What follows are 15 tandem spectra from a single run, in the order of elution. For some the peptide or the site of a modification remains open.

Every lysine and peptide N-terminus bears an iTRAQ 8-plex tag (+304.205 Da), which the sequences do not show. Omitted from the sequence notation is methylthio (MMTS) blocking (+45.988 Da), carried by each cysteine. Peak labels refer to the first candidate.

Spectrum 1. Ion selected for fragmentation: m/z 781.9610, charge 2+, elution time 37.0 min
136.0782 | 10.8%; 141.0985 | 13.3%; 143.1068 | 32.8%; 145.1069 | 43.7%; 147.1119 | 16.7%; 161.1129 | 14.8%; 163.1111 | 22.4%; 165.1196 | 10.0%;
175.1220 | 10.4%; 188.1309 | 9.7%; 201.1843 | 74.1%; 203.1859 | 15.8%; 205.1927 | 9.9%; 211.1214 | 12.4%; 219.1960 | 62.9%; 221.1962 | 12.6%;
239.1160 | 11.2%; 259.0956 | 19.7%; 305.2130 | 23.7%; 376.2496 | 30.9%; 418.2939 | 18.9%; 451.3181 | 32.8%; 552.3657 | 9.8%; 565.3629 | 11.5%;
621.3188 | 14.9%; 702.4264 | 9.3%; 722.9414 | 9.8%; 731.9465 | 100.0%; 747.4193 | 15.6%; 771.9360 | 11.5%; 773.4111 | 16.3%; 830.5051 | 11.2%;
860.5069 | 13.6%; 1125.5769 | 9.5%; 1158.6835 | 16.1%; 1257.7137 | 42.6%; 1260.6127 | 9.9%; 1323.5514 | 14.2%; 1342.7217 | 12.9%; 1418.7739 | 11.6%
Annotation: 451.3181 = y1 | 565.3629 = y2 | 702.4264 = y3 | 376.2496 = b1 | 747.4193 = b4 | 860.5069 = b5 | 305.2130 = cleaved tag
Proposed peptide: AIEEIHNK with an M+1 precursor
How sure: 0.40
Competing matches: AIEELHNK with an M+1 precursor, probability 0.40
Mass alone cannot separate the I and L versions.

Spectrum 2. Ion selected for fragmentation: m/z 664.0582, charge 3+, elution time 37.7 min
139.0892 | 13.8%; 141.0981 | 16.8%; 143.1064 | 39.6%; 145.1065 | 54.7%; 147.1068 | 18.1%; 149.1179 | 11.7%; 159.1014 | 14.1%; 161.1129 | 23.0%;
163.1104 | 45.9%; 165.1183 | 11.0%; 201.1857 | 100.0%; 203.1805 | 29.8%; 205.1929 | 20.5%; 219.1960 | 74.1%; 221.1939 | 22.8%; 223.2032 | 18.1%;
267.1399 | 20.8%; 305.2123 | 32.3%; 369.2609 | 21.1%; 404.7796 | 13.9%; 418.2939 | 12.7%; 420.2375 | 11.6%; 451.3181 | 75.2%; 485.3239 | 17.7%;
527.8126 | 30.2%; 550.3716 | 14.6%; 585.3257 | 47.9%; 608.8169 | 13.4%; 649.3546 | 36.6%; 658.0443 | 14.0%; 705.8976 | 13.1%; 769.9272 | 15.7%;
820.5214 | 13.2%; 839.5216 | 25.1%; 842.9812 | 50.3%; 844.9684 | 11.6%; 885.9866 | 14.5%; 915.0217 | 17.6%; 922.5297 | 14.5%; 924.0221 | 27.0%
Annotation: 451.3181 = y1 | 820.5214 = y5 | 369.2609 = b1++ | 404.7796 = b2++ | 527.8126 = b4++ | 585.3257 = b5++ | 649.3546 = b7++ | 705.8976 = b8++ | 769.9272 = b9++ | 658.0443 = parent-NH3+++ | 305.2123 = cleaved tag
Proposed peptide: KAMDDAGLQK with an M+1 precursor
How sure: 0.99

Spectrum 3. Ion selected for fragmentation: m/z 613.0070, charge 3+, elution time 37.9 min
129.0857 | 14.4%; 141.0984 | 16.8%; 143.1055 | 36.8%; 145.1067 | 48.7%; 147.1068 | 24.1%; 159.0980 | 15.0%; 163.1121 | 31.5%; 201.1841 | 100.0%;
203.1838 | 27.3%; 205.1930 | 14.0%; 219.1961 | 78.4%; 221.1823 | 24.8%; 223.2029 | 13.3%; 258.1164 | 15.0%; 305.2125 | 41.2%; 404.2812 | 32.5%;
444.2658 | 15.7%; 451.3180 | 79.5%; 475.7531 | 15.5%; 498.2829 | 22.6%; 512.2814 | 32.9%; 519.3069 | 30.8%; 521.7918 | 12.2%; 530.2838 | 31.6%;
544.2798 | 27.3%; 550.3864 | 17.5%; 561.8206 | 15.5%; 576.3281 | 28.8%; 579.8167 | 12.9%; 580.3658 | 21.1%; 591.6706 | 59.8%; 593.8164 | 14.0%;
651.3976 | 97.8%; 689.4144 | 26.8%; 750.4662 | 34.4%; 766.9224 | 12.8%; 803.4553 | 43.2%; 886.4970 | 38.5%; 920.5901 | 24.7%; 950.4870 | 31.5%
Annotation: 451.3180 = y1 | 580.3658 = y2 | 651.3976 = y3 | 750.4662 = y4 | 444.2658 = y5++ | 404.2812 = b1 | 519.3069 = b2 | 576.3281 = b3 | 689.4144 = b4 | 803.4553 = b5 | 950.4870 = b6 | 544.2798 = b7++ | 593.8164 = b8++ | 886.4970 = b6-CH4SO | 305.2125 = cleaved tag
Proposed peptide: VN(+0.98)GINM(+15.99)HVAEK
How sure: 0.99

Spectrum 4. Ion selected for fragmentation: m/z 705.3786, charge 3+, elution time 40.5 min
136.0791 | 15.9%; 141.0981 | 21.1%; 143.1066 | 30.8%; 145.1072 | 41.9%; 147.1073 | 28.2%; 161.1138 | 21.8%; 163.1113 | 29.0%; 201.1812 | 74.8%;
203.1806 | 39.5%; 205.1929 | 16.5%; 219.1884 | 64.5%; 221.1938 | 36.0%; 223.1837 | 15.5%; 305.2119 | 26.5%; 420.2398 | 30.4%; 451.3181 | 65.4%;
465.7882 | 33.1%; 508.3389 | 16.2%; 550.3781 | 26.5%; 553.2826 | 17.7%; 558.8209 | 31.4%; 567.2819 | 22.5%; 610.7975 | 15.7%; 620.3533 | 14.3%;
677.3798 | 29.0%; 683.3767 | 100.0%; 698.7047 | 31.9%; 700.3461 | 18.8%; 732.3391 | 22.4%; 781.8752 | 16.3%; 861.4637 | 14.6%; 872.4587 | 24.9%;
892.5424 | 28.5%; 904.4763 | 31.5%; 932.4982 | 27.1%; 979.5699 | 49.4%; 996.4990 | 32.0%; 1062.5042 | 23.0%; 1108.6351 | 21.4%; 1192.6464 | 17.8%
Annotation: 451.3181 = y1 | 892.5424 = y6 | 979.5699 = y7 | 558.8209 = y8++ | 420.2398 = b1 | 620.3533 = b3 | 996.4990 = b7 | 567.2819 = b8++ | 610.7975 = b9++ | 732.3391 = b12++ | 781.8752 = b13++ | 861.4637 = b6-CH4SO | 932.4982 = b7-CH4SO | 683.3767 = parent-CH4SO+++ | 698.7047 = parent-H2O+++ | 305.2119 = cleaved tag
Proposed peptide: DSLSM(+15.99)AAHSGGEVVK with an M+2 precursor
How sure: 0.99

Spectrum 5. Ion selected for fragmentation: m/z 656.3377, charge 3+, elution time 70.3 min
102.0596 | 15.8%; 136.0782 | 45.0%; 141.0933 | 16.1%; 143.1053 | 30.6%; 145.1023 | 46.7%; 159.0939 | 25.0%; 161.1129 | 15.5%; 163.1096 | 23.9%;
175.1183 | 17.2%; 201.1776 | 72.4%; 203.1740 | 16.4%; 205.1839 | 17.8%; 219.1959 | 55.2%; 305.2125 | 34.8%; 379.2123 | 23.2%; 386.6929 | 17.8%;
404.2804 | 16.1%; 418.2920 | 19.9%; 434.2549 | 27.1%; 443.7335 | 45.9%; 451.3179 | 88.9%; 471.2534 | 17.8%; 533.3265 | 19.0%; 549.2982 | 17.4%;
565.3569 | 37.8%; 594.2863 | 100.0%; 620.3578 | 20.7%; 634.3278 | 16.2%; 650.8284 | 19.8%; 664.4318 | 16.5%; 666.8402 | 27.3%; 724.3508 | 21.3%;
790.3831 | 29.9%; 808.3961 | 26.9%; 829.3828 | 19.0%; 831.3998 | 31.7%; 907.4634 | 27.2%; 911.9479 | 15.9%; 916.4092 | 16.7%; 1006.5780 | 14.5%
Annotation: 175.1183 = y1 | 666.8402 = y11++ | 724.3508 = y12++ | 404.2804 = b1 | 634.3278 = b3 | 305.2125 = cleaved tag
Proposed peptide: VDDSLRDEIMANQR with an M+1 precursor
How sure: 0.50

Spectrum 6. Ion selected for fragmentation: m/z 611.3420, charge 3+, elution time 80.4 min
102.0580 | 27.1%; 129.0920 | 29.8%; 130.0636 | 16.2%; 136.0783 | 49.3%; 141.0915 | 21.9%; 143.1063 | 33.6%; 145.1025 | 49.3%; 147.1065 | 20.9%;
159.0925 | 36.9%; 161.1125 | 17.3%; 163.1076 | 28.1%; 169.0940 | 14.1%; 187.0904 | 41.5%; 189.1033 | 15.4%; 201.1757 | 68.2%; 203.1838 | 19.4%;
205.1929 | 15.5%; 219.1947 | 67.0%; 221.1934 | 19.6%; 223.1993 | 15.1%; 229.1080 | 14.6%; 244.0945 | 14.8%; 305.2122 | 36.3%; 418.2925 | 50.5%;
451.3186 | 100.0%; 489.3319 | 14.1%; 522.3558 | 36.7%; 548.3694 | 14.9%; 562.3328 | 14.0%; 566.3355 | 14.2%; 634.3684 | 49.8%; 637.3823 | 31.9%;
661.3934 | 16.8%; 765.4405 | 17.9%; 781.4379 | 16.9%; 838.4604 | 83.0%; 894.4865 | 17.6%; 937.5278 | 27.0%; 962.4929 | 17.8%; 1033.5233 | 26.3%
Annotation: 451.3186 = y1 | 522.3558 = y2 | 637.3823 = y3 | 765.4405 = y5 | 894.4865 = y6 | 418.2925 = b1 | 634.3684 = b3 | 781.4379 = b4 | 838.4604 = b5 | 937.5278 = b6 | 244.0945 = int(GAD) | 305.2122 = cleaved tag
Proposed peptide: LTDFGVQ(+0.98)GADAK with an M+1 precursor
How sure: 0.85

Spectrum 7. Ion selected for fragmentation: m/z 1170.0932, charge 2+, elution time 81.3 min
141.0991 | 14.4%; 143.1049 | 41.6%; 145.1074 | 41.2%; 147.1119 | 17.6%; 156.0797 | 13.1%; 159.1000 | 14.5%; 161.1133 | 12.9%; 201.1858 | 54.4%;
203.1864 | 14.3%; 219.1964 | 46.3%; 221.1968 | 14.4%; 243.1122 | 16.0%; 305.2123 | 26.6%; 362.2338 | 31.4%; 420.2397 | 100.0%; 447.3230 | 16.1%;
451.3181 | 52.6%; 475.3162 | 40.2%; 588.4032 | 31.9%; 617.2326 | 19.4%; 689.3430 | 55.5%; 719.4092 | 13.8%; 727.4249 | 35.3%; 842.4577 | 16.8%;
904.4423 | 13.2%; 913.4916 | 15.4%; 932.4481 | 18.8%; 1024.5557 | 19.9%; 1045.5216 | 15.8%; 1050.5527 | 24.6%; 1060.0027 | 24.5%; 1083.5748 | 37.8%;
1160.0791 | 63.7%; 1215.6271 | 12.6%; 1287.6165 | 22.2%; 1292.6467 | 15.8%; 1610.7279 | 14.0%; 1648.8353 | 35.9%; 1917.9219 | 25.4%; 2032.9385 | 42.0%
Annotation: 451.3181 = y1 | 727.4249 = y3 | 842.4577 = y4 | 913.4916 = y5 | 1050.5527 = y6 | 1292.6467 = y8 | 1648.8353 = y11 | 1917.9219 = y14 | 420.2397 = b1 | 689.3430 = b4 | 932.4481 = b6 | 1045.5216 = b7 | 1287.6165 = b9 | 1610.7279 = b12 | 904.4423 = a6 | 1160.0791 = parent-H2O++ | 305.2123 = cleaved tag
Proposed peptide: DGPDGWLNQHADFEK with an M+2 precursor
How sure: 0.99

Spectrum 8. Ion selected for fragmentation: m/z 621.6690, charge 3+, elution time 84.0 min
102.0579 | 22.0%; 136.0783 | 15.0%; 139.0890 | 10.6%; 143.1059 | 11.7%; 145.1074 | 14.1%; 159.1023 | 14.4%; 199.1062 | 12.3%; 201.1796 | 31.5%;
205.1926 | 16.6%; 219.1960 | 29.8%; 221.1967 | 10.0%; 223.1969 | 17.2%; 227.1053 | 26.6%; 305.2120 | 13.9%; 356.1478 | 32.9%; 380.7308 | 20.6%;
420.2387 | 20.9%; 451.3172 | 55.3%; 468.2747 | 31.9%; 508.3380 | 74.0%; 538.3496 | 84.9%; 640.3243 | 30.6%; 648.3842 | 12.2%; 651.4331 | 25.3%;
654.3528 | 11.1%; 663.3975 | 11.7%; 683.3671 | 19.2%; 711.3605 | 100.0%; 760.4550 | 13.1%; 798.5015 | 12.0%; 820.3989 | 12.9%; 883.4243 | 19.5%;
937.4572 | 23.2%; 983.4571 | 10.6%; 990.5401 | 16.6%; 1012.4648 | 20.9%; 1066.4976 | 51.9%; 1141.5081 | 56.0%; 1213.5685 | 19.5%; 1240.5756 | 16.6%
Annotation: 451.3172 = y1 | 508.3380 = y2 | 468.2747 = b1 | 654.3528 = b2 | 883.4243 = b4 | 1012.4648 = b5 | 1141.5081 = b6 | 1240.5756 = b7 | 305.2120 = cleaved tag
Proposed peptide: YWNDEEVLGK with an M+2 precursor
How sure: 0.99

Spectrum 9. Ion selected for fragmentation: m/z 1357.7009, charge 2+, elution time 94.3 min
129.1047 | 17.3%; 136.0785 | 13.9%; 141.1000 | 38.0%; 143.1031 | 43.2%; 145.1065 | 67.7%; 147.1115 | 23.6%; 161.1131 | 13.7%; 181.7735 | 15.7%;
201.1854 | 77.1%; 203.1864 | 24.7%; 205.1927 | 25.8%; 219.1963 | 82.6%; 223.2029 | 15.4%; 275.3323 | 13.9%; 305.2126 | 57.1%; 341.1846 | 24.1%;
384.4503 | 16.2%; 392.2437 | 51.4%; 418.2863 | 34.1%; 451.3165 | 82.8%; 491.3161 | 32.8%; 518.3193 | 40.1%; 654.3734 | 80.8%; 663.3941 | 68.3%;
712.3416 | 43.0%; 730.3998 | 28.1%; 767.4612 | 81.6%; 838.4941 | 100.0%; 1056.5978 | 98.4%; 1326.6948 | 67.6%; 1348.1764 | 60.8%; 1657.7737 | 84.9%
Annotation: 451.3165 = y1 | 392.2437 = b1 | 491.3161 = b2 | 654.3734 = b3 | 767.4612 = b4 | 838.4941 = b5 | 1056.5978 = b7 | 305.2126 = cleaved tag
Proposed peptide: SVYLAFAPDEEIGGHDGAEK with an M+1 precursor
How sure: 0.90

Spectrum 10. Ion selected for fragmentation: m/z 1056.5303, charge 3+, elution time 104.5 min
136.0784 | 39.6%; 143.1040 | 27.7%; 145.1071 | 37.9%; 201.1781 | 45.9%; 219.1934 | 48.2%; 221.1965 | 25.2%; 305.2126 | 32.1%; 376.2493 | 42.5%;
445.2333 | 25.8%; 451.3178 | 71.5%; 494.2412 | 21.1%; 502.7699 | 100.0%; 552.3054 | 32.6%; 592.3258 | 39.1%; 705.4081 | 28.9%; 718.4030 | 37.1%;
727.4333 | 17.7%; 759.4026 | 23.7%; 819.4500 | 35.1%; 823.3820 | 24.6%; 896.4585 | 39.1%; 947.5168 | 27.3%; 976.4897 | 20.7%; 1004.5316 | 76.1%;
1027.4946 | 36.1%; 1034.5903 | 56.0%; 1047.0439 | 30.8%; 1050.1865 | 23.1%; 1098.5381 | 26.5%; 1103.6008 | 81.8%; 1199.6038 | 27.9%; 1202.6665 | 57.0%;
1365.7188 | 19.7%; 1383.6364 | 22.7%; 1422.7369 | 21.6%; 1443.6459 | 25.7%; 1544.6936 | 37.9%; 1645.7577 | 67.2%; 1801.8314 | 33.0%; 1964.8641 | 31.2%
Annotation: 759.4026 = y6 | 896.4585 = y7 | 1027.4946 = y8 | 1098.5381 = y9 | 1199.6038 = y10 | 1443.6459 = y12 | 1544.6936 = y13 | 1645.7577 = y14 | 823.3820 = y14++ | 1801.8314 = y16 | 1964.8641 = y17 | 376.2493 = b1 | 592.3258 = b3 | 705.4081 = b4 | 819.4500 = b5 | 947.5168 = b6 | 1004.5316 = b7 | 1103.6008 = b8 | 1202.6665 = b9 | 1365.7188 = b10 | 1422.7369 = b11 | 1050.1865 = parent-H2O+++ | 136.0784 = imm. Y | 305.2126 = cleaved tag
Proposed peptide: ATDLNQGVVYGVTTDETAMHEELVNR with an M+1 precursor
How sure: 0.99

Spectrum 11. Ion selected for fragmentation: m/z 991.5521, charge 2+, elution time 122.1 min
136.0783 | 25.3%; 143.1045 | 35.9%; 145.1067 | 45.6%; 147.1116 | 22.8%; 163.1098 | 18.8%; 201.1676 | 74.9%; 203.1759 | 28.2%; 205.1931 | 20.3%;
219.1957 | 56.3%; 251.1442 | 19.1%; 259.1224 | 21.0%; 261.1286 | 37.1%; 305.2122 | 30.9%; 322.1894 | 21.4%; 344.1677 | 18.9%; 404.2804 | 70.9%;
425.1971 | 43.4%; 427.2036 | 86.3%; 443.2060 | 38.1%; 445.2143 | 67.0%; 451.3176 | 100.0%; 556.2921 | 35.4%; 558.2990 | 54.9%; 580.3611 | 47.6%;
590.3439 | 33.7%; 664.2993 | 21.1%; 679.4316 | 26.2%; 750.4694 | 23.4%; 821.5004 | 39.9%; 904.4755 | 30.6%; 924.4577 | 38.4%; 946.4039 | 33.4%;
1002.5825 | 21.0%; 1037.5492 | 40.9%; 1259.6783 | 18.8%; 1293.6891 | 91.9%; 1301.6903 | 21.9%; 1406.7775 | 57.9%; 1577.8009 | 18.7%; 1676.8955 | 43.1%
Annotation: 451.3176 = y1 | 580.3611 = y2 | 404.2804 = b1 | 590.3439 = b3 | 1259.6783 = b10 | 305.2122 = cleaved tag
Proposed peptide: VADAAGDLLEAAEK with an M+1 precursor
How sure: 0.80

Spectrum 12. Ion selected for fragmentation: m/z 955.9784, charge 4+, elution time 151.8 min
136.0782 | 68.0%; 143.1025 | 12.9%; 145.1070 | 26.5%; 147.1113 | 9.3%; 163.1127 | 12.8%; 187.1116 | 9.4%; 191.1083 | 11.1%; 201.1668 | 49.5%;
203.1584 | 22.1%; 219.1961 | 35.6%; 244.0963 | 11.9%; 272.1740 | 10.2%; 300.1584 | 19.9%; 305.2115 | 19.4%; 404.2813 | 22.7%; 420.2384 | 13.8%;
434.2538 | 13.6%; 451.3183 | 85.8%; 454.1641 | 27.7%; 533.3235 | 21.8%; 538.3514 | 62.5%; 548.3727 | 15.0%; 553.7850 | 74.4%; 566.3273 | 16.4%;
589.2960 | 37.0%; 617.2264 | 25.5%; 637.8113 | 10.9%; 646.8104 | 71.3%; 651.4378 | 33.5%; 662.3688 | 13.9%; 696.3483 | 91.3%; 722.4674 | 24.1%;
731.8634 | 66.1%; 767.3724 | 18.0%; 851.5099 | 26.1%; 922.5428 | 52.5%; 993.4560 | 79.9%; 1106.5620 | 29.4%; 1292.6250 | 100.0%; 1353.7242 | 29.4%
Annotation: 451.3183 = y1 | 538.3514 = y2 | 651.4378 = y3 | 722.4674 = y4 | 851.5099 = y5 | 922.5428 = y6 | 1353.7242 = y10 | 434.2538 = b1 | 533.3235 = b2 | 662.3688 = b3 | 993.4560 = b6 | 1106.5620 = b7 | 1292.6250 = b9 | 136.0782 = imm. Y | 305.2115 = cleaved tag
Proposed peptide: EVEDSELADVAAVSAGN(+0.98)NYEVGNM(+15.99)IAEALSK
How sure: 0.30
Competing matches: EVEDSELADVAAVSAGNN(+0.98)YEVGNM(+15.99)IAEALSK, probability 0.30; EVEDSELADVAAVSAGNNYEVGNM(+15.99)IAEALSK with an M+1 precursor, probability 0.25; EVEDSELADVAAVSAGNNYEVGN(+0.98)M(+15.99)IAEALSK, probability 0.05
The extra dalton could be deamidation or an isotope peak.

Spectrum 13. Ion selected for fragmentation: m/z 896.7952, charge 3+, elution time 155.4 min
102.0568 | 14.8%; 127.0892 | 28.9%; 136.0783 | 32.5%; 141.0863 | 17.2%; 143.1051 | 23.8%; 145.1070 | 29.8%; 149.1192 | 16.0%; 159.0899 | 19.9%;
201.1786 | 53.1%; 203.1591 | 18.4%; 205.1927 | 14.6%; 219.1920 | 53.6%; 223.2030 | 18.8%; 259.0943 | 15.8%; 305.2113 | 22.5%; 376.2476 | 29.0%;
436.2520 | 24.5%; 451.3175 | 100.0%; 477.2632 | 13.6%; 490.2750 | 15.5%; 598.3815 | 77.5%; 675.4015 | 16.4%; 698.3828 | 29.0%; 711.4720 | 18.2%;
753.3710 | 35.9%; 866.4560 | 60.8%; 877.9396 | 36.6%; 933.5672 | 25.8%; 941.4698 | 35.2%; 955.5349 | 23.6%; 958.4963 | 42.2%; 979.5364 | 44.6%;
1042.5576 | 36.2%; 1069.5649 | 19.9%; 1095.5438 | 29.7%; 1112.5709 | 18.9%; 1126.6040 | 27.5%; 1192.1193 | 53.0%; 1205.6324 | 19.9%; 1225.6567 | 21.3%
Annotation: 451.3175 = y1 | 598.3815 = y2 | 477.2632 = b2 | 753.3710 = b4 | 866.4560 = b5 | 979.5364 = b6 | 1126.6040 = b7 | 305.2113 = cleaved tag
Proposed peptide: GDFEIIFVTADEDDESFK with an M+3 precursor
How sure: 0.90

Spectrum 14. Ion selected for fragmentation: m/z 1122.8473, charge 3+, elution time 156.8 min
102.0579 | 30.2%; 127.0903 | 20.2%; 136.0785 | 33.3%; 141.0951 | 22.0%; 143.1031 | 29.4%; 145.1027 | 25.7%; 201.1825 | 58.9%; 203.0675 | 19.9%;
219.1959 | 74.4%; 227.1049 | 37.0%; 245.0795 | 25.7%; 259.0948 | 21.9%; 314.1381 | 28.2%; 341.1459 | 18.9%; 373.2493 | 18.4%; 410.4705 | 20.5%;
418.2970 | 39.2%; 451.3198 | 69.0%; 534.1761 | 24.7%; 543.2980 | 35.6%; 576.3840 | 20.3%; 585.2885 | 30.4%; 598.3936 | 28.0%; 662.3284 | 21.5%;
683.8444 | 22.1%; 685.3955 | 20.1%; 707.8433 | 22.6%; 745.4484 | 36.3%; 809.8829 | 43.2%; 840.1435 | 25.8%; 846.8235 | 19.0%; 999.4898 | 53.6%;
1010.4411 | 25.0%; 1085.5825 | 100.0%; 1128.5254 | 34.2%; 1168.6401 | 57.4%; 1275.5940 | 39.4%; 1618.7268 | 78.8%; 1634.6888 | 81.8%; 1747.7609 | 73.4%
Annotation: 451.3198 = y1 | 598.3936 = y2 | 745.4484 = y3 | 1085.5825 = y6 | 543.2980 = y6++ | 1618.7268 = y11 | 809.8829 = y11++ | 418.2970 = b1 | 999.4898 = b6 | 1128.5254 = b7 | 1275.5940 = b8 | 1634.6888 = b11 | 1747.7609 = b12 | 341.1459 = int(PQD) | 136.0785 = imm. Y
Proposed peptide: IYDSTDEFDDEIPTDCAPQDFFK with an M+1 precursor
How sure: 0.90

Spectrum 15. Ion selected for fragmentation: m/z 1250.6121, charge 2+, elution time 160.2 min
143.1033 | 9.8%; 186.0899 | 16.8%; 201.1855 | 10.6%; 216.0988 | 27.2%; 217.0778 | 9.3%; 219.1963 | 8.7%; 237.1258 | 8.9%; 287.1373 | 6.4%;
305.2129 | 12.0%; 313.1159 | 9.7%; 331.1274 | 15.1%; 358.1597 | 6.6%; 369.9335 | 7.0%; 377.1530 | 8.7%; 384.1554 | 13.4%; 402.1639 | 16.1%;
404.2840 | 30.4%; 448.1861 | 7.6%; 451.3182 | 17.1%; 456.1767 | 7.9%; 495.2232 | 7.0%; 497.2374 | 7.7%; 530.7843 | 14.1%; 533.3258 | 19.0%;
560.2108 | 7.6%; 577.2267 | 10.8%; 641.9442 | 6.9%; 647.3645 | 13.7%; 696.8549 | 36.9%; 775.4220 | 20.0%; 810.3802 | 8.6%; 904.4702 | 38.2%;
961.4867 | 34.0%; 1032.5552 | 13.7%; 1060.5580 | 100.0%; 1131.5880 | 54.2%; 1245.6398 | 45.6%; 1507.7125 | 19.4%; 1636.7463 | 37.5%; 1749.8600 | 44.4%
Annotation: 237.1258 = y2 | 404.2840 = b1 | 533.3258 = b2 | 647.3645 = b3 | 775.4220 = b4 | 904.4702 = b5 | 961.4867 = b6 | 1060.5580 = b7 | 1131.5880 = b8 | 1245.6398 = b9 | 1507.7125 = b11 | 1636.7463 = b12 | 1749.8600 = b13 | 216.0988 = int(NT) | 287.1373 = int(ANT) | 313.1159 = int(NTD-H2O) | 331.1274 = int(NTD) | 358.1597 = int(DEI) | 402.1639 = int(ANTD) | 448.1861 = int(ANFD) | 305.2129 = cleaved tag
Proposed peptide: VENQEGVANFDEILANTDAF
How sure: 0.99

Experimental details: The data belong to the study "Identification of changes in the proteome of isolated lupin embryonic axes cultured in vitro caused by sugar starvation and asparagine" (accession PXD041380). Organisms in this study: Lupinus albus and Lupinus mutabilis. The study asks how sugar starvation and asparagine feeding change the proteome of lupin embryonic axes, with a focus on lipid breakdown, peroxisomes and autophagy. Embryonic axes of white lupin and Andean lupin were isolated from imbibed seeds and cultured for 96 h in the dark on Heller medium with or without 60 mM sucrose, each with or without 35 mM asparagine. Proteins were compared by multiplexed iTRAQ labelling in three independent experiments. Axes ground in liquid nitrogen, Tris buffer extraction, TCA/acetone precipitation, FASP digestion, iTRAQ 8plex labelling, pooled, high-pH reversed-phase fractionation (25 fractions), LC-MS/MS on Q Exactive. Sample conditions: material: embryonic axes; time: 96 h in vitro culture; medium: Heller medium. Enzyme used for proteolysis: trypsin. MS used: Q Exactive.